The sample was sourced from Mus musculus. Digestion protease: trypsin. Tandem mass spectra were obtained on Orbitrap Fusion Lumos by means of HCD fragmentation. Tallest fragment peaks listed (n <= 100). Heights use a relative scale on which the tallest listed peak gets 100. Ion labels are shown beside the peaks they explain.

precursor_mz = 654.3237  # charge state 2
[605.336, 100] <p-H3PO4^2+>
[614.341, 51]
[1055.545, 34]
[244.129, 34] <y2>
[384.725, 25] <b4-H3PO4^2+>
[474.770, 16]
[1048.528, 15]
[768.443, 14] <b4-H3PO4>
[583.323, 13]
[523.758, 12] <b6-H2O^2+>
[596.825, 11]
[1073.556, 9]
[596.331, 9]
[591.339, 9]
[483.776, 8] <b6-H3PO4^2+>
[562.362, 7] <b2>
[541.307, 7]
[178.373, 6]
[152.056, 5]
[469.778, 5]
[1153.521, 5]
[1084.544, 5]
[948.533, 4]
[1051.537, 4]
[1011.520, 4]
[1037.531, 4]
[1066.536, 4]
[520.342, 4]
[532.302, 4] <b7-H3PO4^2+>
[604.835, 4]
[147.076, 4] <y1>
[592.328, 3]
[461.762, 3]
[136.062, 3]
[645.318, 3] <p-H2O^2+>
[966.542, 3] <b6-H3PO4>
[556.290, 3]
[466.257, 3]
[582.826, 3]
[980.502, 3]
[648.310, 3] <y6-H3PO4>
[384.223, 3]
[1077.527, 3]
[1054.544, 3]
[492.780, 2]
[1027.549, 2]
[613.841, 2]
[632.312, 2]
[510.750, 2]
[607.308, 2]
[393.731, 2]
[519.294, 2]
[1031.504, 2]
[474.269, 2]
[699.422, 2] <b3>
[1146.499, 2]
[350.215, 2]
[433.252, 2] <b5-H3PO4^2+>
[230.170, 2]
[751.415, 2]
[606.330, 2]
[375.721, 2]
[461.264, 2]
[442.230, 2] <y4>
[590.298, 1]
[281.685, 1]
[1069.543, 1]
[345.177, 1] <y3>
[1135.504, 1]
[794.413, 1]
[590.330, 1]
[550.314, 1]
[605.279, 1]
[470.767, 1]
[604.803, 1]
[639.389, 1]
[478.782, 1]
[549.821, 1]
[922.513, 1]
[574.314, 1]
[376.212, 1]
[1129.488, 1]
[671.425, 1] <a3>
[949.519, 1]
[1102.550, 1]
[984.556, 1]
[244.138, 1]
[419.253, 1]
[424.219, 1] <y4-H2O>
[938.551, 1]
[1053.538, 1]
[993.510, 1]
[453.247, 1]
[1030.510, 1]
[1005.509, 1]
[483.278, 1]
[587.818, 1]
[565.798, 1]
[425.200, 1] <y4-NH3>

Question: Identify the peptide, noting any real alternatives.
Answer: (+304.21)-TRHS(+79.97)PTPQ
Conf.: firm, 99%

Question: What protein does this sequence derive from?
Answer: Serine/arginine repetitive matrix protein 1 (Srrm1, Q52KI8), residues 409 to 416.